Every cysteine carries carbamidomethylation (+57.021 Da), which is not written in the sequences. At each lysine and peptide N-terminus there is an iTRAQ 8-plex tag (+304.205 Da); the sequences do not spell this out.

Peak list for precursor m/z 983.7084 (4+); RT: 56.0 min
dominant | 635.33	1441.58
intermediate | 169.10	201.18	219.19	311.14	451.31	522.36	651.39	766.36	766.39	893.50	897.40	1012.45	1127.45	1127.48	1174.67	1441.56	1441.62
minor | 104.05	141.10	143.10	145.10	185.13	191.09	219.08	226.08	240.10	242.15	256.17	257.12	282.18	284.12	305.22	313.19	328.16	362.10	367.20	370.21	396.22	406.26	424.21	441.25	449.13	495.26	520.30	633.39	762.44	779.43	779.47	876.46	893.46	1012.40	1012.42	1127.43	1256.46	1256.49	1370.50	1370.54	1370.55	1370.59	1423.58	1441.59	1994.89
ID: TNDMMDDENALLQQALAMSMDDPAINQEAK
Confidence: high
Molecular formula: C148[13C]14H267N43[15N]2O59S4
Calculated mass: 3930.8569 Da
Cleavages seen: 17 of 29
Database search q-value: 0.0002
Protein match: 26S proteasome non-ATPase regulatory subunit 4 homolog (Ahy_A01g003961, A0A445EUE2)
Residues: 286-315
Peak assignments: Imm-M (104.05) | internal PA-CO (141.10) | internal PA (169.10) | internal AL (185.13) | internal MS-CO (191.09) | internal MS (219.08) | internal LQ (242.15) | internal ALA (256.17) | internal QQ (257.12) | internal PAI (282.18) | internal DPA (284.12) | whole tag (305.22) | internal QAL (313.19) | internal QQA (328.16) | internal MDD (362.10) | internal LQQ (370.21) | internal PAIN (396.22) | b1 (406.26) | internal LQQA (441.25) | internal SMDD (449.13) | y1 (451.31) | b2 (520.30) | y2 (522.36) | y3-H2O (633.39) | b3 (635.33) | y3 (651.39) | y4-NH3 (762.44) | b4 (766.36) | y4 (779.47) | y5-NH3 (876.46) | y5 (893.50) | b5 (897.40) | b6 (1012.42) | b7 (1127.48) | y8 (1174.67) | b8 (1256.49) | b9 (1370.55) | b10-H2O (1423.58) | b10 (1441.59) | b15 (1994.89)

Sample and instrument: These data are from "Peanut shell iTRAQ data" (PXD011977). The sample material stems from Arachis hypogaea. Recorded for this sample: run type: fraction series; material: shell; extract: high-pH reversed-phase peptide fraction; itraq channels: mixed treatment conditions. Digestion enzyme: trypsin. Tandem mass spectra were obtained on TripleTOF 5600.